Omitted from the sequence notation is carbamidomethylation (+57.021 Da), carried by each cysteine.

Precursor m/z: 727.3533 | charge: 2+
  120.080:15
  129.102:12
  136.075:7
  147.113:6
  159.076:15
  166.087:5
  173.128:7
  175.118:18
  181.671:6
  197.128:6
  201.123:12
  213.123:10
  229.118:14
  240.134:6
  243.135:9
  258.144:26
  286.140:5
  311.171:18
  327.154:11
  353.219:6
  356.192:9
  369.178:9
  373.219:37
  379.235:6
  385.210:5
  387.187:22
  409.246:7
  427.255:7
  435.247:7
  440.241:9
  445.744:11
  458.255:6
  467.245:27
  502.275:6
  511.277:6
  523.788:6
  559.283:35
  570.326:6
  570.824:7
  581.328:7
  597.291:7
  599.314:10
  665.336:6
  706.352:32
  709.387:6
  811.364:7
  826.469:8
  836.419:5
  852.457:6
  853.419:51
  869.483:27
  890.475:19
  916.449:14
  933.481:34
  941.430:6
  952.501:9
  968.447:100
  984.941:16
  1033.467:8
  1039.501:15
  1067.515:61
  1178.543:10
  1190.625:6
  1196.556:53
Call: TGVEVDFFGEPTR
Conf.: 0.99
Also possible: -
PTMs: none
Theoretical neutral mass: 1452.6885 Da
Matched intensity: 56%
Backbone bonds with an ion: 10 of 12
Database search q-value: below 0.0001
From protein: Phosphatidylinositol mannoside acyltransferase (patA, P9WMB5)
Residues: 217-229
Residues the ladder does not order: T1-G2, G9-E10
Explained peaks: 175.118 y1; 373.219 y3; 559.283 y5; 706.352 y6; 853.419 y7; 968.447 y8; 1067.515 y9; 1196.556 y10; 159.076 b2; 258.144 b3; 387.187 b4; 1178.543 b11; 356.192 y3-NH3; 240.134 b3-H2O; 369.178 b4-H2O; 201.123 VE-CO internal; 229.118 VE internal; 286.140 GVE internal; 385.210 GVEV internal; 120.080 Imm-F

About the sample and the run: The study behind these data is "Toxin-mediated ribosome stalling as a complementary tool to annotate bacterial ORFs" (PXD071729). In terms of species, the sample is from Mycobacterium tuberculosis H37Rv. Protease: trypsin. The mass spectrometer was Orbitrap Eclipse.